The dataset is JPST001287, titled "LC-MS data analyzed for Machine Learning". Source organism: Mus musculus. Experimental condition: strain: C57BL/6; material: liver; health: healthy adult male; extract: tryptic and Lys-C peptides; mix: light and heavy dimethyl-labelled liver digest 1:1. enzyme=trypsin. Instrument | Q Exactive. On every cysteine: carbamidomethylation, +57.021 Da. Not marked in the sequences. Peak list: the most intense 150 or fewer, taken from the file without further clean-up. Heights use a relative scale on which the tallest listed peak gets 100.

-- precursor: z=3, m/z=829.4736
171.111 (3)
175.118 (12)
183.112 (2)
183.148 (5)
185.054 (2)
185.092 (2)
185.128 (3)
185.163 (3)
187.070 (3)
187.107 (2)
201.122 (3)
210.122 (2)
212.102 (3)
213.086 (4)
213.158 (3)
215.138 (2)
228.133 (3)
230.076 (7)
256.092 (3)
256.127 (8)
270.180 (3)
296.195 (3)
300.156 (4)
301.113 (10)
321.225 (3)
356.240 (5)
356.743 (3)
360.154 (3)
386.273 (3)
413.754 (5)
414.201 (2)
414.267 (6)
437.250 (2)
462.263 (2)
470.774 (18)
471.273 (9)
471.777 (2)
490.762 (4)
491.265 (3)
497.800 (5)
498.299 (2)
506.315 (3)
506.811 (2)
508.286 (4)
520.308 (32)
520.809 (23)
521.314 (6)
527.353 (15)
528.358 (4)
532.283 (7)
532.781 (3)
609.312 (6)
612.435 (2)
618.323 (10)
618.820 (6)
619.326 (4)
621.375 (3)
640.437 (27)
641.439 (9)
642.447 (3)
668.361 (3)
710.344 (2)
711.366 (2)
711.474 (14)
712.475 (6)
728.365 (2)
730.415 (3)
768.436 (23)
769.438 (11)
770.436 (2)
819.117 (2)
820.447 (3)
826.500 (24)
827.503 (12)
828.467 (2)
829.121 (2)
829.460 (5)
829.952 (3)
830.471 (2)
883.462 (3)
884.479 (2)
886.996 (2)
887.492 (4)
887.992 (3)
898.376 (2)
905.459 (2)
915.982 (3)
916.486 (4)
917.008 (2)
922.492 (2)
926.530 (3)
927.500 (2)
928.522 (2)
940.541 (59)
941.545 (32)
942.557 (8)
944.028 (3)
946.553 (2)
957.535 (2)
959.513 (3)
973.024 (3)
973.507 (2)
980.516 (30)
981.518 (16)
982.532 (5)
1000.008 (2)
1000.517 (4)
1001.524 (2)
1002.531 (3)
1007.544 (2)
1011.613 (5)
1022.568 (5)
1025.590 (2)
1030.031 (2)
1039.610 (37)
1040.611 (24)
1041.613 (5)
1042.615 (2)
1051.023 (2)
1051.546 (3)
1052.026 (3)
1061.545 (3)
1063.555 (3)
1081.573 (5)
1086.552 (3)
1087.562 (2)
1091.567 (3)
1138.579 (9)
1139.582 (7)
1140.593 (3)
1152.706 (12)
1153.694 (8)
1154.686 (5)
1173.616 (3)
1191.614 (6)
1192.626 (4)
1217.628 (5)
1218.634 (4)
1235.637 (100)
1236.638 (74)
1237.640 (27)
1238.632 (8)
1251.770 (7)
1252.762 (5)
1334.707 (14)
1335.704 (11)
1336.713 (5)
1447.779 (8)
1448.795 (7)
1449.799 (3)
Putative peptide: K[Dimethyl]GTVLLADNVIVPGTPDFLAYVR, probability 80%; alternatively [Dimethyl]-KGTVLLADNVIVPGTPDFLAYVR, probability 5%
The peaks do not settle the modification site.
Taxon: Mus musculus
Measured neutral mass: 2485.399 Da
Fragment assignments for the leading candidate: {"175.118": "y1", "183.112": "internal-TV-18", "185.092": "internal-PD-28", "185.128": "internal-LA", "185.163": "internal-VL-28", "187.070": "internal-AD", "201.122": "internal-TV", "213.086": "internal-PD", "213.158": "internal-VL", "230.076": "internal-DN", "256.127": "internal-PGT", "300.156": "internal-LAD", "301.113": "internal-ADN", "356.240": "b7(2+)", "356.743": "b7(2+) isotope", "360.154": "internal-PDF", "386.273": "a4", "413.754": "b8(2+)", "414.267": "b4", "437.250": "y3", "462.263": "b9-17(2+)", "470.774": "b9(2+)", "471.273": "b9(2+) isotope", "471.777": "b9(2+) 2nd isotope", "490.762": "y8(2+)", "491.265": "y8(2+) isotope", "508.286": "y4", "520.308": "b10(2+)", "520.809": "b10(2+) isotope", "521.314": "b10(2+) 2nd isotope", "527.353": "b5", "528.358": "b5 isotope", "532.283": "y9-18(2+)", "532.781": "y9-18(2+) isotope", "609.312": "y11-18(2+)", "618.323": "y11(2+)", "618.820": "y11(2+) isotope", "619.326": "y11(2+) 2nd isotope", "621.375": "y5", "640.437": "b6", "641.439": "b6 isotope", "642.447": "b6 2nd isotope", "711.474": "b7", "712.475": "b7 isotope", "768.436": "y6", "769.438": "y6 isotope", "770.436": "y6 2nd isotope", "826.500": "b8", "827.503": "b8 isotope", "883.462": "y7", "940.541": "b9", "941.545": "b9 isotope", "980.516": "y8", "981.518": "y8 isotope", "1011.613": "a10", "1039.610": "b10", "1040.611": "b10 isotope", "1041.613": "b10 2nd isotope", "1042.615": "b10 3rd isotope", "1063.555": "y9-18", "1081.573": "y9", "1138.579": "y10", "1139.582": "y10 isotope", "1140.593": "y10 2nd isotope", "1217.628": "y11-18", "1218.634": "y11-18 isotope", "1235.637": "y11", "1236.638": "y11 isotope", "1237.640": "y11 2nd isotope", "1251.770": "b12", "1334.707": "y12", "1335.704": "y12 isotope", "1336.713": "y12 2nd isotope", "1447.779": "y13"}